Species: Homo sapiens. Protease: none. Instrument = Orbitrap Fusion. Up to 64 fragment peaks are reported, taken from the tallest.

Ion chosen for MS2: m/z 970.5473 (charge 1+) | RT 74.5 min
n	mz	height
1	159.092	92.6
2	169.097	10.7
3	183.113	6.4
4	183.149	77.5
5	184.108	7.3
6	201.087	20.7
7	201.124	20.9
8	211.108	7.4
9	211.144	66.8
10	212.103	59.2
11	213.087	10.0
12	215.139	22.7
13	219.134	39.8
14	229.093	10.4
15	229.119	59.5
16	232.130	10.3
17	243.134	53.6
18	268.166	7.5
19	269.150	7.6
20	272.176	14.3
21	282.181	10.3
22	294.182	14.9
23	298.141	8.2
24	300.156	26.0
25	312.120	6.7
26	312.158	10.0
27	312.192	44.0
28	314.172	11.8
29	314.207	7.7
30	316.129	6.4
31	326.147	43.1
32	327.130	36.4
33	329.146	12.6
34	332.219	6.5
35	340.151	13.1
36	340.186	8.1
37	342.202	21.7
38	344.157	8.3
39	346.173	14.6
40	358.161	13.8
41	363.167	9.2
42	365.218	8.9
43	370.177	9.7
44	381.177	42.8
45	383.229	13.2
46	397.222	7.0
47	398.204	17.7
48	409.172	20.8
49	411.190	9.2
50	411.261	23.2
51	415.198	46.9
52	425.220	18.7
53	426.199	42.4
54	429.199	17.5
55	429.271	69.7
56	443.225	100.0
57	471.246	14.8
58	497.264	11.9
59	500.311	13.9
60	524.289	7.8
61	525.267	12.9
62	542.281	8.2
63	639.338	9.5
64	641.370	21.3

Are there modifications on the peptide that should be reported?
Modifications to report: none.

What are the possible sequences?
IEVEAPITV (99%)

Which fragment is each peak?
ion	m/z
y2	219.134
y3	332.219
y4	429.271
y5	500.311
b2	243.134
b3	342.202
b4	471.246
b5	542.281
b6	639.338
y2-H2O	201.124
y4-H2O	411.261
a2	215.139
a3	314.207

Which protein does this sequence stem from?
Serine/threonine-protein phosphatase 2B catalytic subunit beta isoform (PPP3CB, P16298), residues 88 to 96.

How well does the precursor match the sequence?
The expected m/z is 970.5455, making the error +1.8 ppm.

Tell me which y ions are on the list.
y2, y3, y4 and y5.